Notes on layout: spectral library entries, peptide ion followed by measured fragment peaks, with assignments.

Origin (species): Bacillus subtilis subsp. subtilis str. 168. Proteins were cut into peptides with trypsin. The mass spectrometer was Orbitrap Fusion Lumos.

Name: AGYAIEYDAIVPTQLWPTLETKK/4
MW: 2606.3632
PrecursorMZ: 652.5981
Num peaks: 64
129.102 3 y1-H2O
136.076 14 imm. Y
157.133 3 int AI-CO
159.092 4 imm. W
171.113 2 int PT-CO
178.278 2
178.283 4
185.128 2 int AI
185.165 3
197.128 2 int VP
199.108 2 int PT
201.123 3
212.103 6
243.134 3 int IE
279.097 3 int YD
292.129 7 b3
300.155 2 int DAI
309.156 5 int PTQ-H2O
312.155 3
325.187 3
327.166 8 int PTQ
335.171 2 a4
363.166 9 b4
390.129 2 int EYD-H2O
408.140 2 int EYD
408.745 4 y7++
440.250 7 int PTQL
448.256 4 a5
475.270 2
476.251 6 b5
477.714 3
481.273 13 y12+++
501.242 2
514.296 6 y13+++
534.256 2
583.790 2
592.262 2
605.293 7 b6
622.357 2 y10++
626.330 6 int PTQLW
634.357 3
644.294 3
672.881 3 y11++
692.285 3
712.402 4 y12-H2O++
721.407 100 y12++
768.356 2 b7
770.941 31 y13++
791.354 5
816.483 23 y7
827.483 10 y14++
841.337 2
863.001 4 y15++
883.383 8 b8
920.514 5 y16++
936.410 4 b9-H2O
954.421 22 b9
979.415 6
1002.047 2 y17++
1002.560 14 y8
1067.505 16 b10
1092.499 3
1115.646 4 y9
1441.806 3 y12
Conf.: 99%

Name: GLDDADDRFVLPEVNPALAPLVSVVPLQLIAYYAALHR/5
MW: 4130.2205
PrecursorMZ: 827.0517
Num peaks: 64
169.097 10 int PA
178.281 30
183.149 10 int LP-CO
211.144 19 int LP
227.102 10 int PE
282.181 15 int PAL
310.212 13 int VLP
326.171 9 int PEV
339.202 14 int PLQ
353.218 17 int PALA
379.234 15
397.244 7 int PLVS
440.214 18 int PEVN
452.287 9 int PLQL
510.292 7 y13+++
538.754 12
552.752 24 b10++
567.336 7 y5
595.296 8
595.381 13 int PLVSVV
608.304 9 int PEVNPA
609.294 45 b11++
662.423 7
708.417 59 y19+++
721.388 21
722.341 7 b13++
730.400 12 y6
732.096 8 y20+++
732.431 12 y20+++ 13C
764.936 89 y13++
771.875 14 b14++
792.425 33
814.470 67 y14++
828.897 21 b15++
829.770 7
864.004 20 y15++
864.505 28 y15++ 13C
893.463 20 y7
907.520 61 y16++
908.022 76 y16++ 13C
912.942 18 b17++
948.596 7
957.055 31 y17++
957.556 42 y17++ 13C
964.500 31 y8
969.484 18 b18++
972.224 32 y27+++
1005.003 51 b19++
1005.429 8 b9
1010.253 11
1013.596 8 y18++
1014.098 11 y18++ 13C
1047.475 8
1062.123 66 y19++
1062.625 100 y19++ 13C
1077.585 19 y9
1097.641 12 y20++
1104.496 49 b10
1110.072 11 b21++
1190.669 11 y10
1217.580 79 b11
1318.726 7 y11
1528.865 42 y13
1656.787 8 b15
Conf.: 99%

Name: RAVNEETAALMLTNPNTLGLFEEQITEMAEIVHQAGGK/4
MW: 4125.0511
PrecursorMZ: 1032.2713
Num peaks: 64
178.282 23
328.169 7
332.193 6 y4
427.212 13 b8-H2O++
436.217 10 b8++
460.251 5 y5
471.736 33 b9++
528.278 38 b10++
593.798 33 b11++
596.340 5 int PNTLGL
597.310 16 y6
650.340 19 b12++
691.858 21 b13-H2O++
696.379 9 y7
700.864 21 b13++
748.879 11 b14-H2O++
749.380 13 b14-H2O++ 13C
757.886 8 b14++
806.412 7 b15++
809.463 6 y8
865.769 6
871.436 34
905.448 7 b17-NH3++
914.461 7
938.505 6 y9
942.464 51 b9
961.992 8 b18-NH3++
970.499 7 b18++
981.166 8
1008.989 17 y18++
1009.545 9 y10
1023.511 8
1023.761 8
1024.010 12
1024.262 27
1028.015 50 precursor-NH3++++
1028.265 93 precursor-NH3++++ 13C
1028.516 86 precursor-NH3++++ 13C2
1047.536 5
1055.548 66 b10
1066.032 9
1094.041 52 y20++
1140.583 8 y11
1150.583 11 y21++
1186.588 38 b11
1201.105 6 y22++
1201.609 11 y22++ 13C
1258.128 6 b23++
1297.647 7 y24-H2O++
1299.668 17 b12
1305.932 10
1306.655 100 y24++
1355.165 7 y25-NH3++
1363.676 24 y25++
1370.673 18 y13
1400.721 11 b13
1405.689 9 y26-NH3++
1414.200 24 y26++
1463.234 6
1470.740 9 y27++
1483.756 6 y14
1514.761 23 b14
1536.763 6
1741.863 5
Conf.: 99%

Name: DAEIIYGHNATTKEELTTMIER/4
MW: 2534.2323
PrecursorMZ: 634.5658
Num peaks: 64
159.076 47 a2
178.278 6
178.283 15
187.071 45 b2
199.180 6
215.139 8 int LT
229.118 5
243.134 5 int EI
244.166 6
304.161 5 y2
316.114 54 b3
325.171 7 y5++
417.246 18 y3
429.198 30 b4
542.282 6 b5
548.286 13 y4
570.288 5
587.309 6
587.812 6
591.964 5 y15+++
610.971 19 y16+++
622.798 5
625.560 17
625.810 17
629.976 5
630.063 11 precursor-H2O++++
630.313 28 precursor-NH3++++
630.563 18 precursor-NH3++++ 13C
630.850 5
649.333 24 y5
657.321 5
657.655 7
665.326 52 y17+++
679.339 6
697.017 6
700.895 5
703.021 100 y18+++
726.372 5 y12++
735.044 6
740.715 71 y19+++
745.372 8
750.380 18 y6
757.939 6
766.704 26
774.413 7
777.726 17
783.729 57 y20+++
788.057 9
800.953 6
809.391 15
818.914 7 y14++
819.417 8 y14++ 13C
824.839 6
836.471 12
863.464 10 y7
893.984 6
894.485 9
897.440 5
915.953 17 y16++
992.507 5 y8
996.509 7
997.485 18 y17++
1054.024 5 y18++
1121.548 8 y9
Conf.: 99%